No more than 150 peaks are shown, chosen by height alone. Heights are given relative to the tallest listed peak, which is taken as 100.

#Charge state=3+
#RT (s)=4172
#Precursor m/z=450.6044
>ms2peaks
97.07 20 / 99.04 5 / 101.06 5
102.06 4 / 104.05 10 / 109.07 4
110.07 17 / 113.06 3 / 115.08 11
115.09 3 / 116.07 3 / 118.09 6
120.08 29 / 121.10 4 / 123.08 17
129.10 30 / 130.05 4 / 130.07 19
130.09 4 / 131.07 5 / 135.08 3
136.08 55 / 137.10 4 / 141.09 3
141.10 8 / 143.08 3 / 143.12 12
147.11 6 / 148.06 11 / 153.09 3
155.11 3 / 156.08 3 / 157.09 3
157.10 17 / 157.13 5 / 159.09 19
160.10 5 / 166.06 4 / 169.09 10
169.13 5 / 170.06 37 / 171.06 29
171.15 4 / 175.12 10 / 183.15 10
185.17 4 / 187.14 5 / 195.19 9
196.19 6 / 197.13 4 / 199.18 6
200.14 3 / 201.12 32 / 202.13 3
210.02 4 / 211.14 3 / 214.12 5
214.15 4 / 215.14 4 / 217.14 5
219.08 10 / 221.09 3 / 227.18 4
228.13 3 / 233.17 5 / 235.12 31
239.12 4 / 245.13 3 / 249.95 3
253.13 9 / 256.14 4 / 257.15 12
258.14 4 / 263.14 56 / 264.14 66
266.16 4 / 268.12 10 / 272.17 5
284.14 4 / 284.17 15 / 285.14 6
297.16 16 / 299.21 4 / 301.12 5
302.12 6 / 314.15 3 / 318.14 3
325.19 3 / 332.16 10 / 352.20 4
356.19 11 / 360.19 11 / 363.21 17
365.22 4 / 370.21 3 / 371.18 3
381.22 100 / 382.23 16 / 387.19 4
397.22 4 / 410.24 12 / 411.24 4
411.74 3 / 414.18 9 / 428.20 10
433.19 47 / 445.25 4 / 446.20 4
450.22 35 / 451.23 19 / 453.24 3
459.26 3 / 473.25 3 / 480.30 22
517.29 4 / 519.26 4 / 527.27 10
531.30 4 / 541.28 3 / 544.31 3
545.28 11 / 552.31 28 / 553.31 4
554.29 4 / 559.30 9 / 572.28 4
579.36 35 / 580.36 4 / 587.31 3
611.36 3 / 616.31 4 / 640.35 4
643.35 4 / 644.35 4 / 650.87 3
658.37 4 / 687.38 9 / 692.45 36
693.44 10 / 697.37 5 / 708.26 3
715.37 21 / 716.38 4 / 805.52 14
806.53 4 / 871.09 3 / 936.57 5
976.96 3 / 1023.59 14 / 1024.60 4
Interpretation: VGGISMLIVVPHK
Estimated probability: 0.99
PTMs: none; Chemical formula: C62H108N16O15S; Matched intensity: 29%; Bond coverage: 11 of 12; Organism: Homo sapiens; Measured neutral mass: 1348.791 Da
Fragment annotation:
147.11	y1 +K
284.17	y2 +H
381.22	y3 +P
480.30	y4 +V
579.36	y5 +V
692.45	y6 +I
805.52	y7 +L
936.57	y8 +M
1023.59	y9 +S
157.10	b2 +VG
214.12	b3 +G
545.28	b6 +ISM
658.37	b7 +L
130.09	y1-NH3
266.16	y2-H2O
363.21	y3-H2O
527.27	b6-H2O
640.35	b7-H2O
129.10	a2
228.13	int GGI
258.14	int GIS
314.15	int ISM-H2O
332.16	int ISM
445.25	int ISML
104.05	imm M
110.07	imm H
382.23	y3 isotope
580.36	y5 isotope
693.44	y6 isotope
806.53	y7 isotope

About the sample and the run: The sample was taken from Homo sapiens. The sample: material: lung tissue; clinical group: lung adenocarcinoma tumor; method: nanoLC-MS/MS, Q Exactive Plus, data-dependent, label-free. Fragmentation method: HCD.